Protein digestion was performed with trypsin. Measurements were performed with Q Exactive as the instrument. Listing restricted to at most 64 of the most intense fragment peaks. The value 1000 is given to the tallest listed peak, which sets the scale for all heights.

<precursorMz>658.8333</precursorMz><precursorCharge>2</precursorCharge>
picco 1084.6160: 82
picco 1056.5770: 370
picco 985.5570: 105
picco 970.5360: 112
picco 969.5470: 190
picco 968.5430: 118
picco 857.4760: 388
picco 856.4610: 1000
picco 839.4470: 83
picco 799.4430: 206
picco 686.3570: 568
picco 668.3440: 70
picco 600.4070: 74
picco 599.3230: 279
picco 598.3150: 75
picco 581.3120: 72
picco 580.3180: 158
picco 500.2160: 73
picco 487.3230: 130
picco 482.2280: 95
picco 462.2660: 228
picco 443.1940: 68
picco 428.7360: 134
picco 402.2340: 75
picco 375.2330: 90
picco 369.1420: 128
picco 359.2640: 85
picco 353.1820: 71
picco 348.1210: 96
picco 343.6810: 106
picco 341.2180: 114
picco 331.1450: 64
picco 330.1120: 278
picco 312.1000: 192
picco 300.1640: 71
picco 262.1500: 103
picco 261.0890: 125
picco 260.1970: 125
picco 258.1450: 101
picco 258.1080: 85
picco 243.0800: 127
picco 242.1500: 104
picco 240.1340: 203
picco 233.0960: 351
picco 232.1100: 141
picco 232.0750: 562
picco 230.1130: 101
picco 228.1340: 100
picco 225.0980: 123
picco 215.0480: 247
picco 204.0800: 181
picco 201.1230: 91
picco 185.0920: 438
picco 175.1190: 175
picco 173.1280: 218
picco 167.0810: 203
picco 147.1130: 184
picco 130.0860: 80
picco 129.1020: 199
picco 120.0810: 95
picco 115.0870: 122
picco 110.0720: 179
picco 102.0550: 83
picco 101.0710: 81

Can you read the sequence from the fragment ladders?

The precursor, m/z 658.8333 with charge state 2+, has neutral mass 1315.652 Da.

y ions: C-terminus first, starting mass water plus a proton (19.018):
y1 175.1190: +156.1012 = R
y2 262.1500: +87.0310 = S
y3 375.2330: +113.0830 = L/I
y4 462.2660: +87.0330 = S
y5 599.3230: +137.0570 = H
y6 686.3570: +87.0340 = S
y7 799.4430: +113.0860 = L/I
y8 856.4610: +57.0180 = G
y9 969.5470: +113.0860 = L/I
y10 1056.5770: +87.0300 = S
Gap from the last y ion to MH+: 260.08 = a gap that may be E + M (this step gives no order)

b series (read from the N-terminus; start 1.007, a proton):
b2 261.0890: +260.0817 = a gap that may be E + M (this step gives no order)
b3 348.1210: +87.0320 = S

Result: [gap 260.0817]SLGLSHSLSR, incomplete where a mass is shown. Read L as L or I.

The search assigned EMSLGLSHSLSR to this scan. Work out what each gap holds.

260.0817: EM, 260.083 by calculation
Total: 1315.655 Da calculated, 1315.652 Da from the precursor.

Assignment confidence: very strong, 99%
Fragment annotation: 175.12 is y1 +R, 262.15 is y2 +S, 375.23 is y3 +L, 462.27 is y4 +S, 599.32 is y5 +H, 686.36 is y6 +S, 343.68 is y6++, 799.44 is y7 +L, 856.46 is y8 +G, 428.74 is y8++, 969.55 is y9 +L, 1056.58 is y10 +S, 261.09 is b2 +EM, 348.12 is b3 +S, 581.31 is y5-H2O, 668.34 is y6-H2O, 243.08 is b2-H2O, 330.11 is b3-H2O, 443.19 is b4-H2O, 500.22 is b5-H2O, 102.06 is a1, 233.10 is a2, 173.13 is int. SL-CO, 201.12 is int. SL, 225.10 is int. SH, 240.13 is int. SLG-H2O, 258.15 is int. SLG, 110.07 is imm. H